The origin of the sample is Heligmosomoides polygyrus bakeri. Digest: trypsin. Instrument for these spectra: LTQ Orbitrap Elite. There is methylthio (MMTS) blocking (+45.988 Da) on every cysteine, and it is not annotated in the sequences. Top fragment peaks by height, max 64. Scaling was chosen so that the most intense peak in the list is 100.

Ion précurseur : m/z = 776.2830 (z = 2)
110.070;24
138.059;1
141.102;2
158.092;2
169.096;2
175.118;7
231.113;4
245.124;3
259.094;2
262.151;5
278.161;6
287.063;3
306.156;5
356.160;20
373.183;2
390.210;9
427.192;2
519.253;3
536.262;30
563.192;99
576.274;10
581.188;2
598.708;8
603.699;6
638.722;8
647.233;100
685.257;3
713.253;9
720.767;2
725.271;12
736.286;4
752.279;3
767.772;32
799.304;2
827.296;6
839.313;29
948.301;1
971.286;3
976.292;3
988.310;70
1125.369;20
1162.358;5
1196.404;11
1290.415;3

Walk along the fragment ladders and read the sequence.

For precursor m/z 776.2830 and charge 2+: neutral mass 1550.551 Da.

y series (read from the C-terminus; start 19.018, water plus a proton):
y1 175.118: +156.100 = R
y2 262.151: +87.033 = S
y3 390.210: +128.059 = Q
y4 519.253: +129.043 = E
y5 576.274: +57.021 = G
y6 725.271: +148.997 = C(+45.99)
y7 839.313: +114.042 = N
y8 988.310: +148.997 = C(+45.99)
y9 1125.369: +137.059 = H
y10 1196.404: +71.035 = A
Subtracting the last y ion from MH+: 355.15 = residues not identified by this step

b series, read from the N-terminus, starting from a proton (1.007):
b 356.160: +355.153 = residues not identified by this step
b 713.253: +357.093 = residues not identified by this step
b 827.296: +114.043 = N
b 976.292: +148.996 = C(+45.99)
b 1162.358: +186.066 = a gap that could be W, or A + D, or E + G
b 1290.415: +128.057 = Q
What remains between the final b ion and the whole peptide (MH+, less water)? 243.13 = a gap that could be D + K, or R + S

Sequence with mass gaps: {355.153}AHCNCGEQSR.

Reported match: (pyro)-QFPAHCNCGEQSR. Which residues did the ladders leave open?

355.153 = (pyro)-QFP (calculated 355.153)
Total: 1550.552 Da calculated, 1550.551 Da from the precursor.

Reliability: very strong
Ions assigned: y1 175.118 | y2 262.151 | y3 390.210 | y4 519.253 | y5 576.274 | y6 725.271 | y7 839.313 | y8 988.310 | y9 1125.369 | y9 2+ 563.192 | y10 1196.404 | y10 2+ 598.708 | y11 2+ 647.233 | y12 2+ 720.767 | b3 356.160 | b6 713.253 | b7 827.296 | b8 976.292 | b10 1162.358 | b11 1290.415 | y1-NH3 158.092 | y2-NH3 245.124 | y3-NH3 373.183 | y8-NH3 971.286 | y11-NH3 2+ 638.722 | a2 231.113 | a6 685.257 | a7 799.304 | a8 948.301 | precursor-NH3 2+ 767.772 | PA-CO internal 141.102 | PA internal 169.096 | HC internal 287.063 | PAH internal 306.156 | H immonium 110.070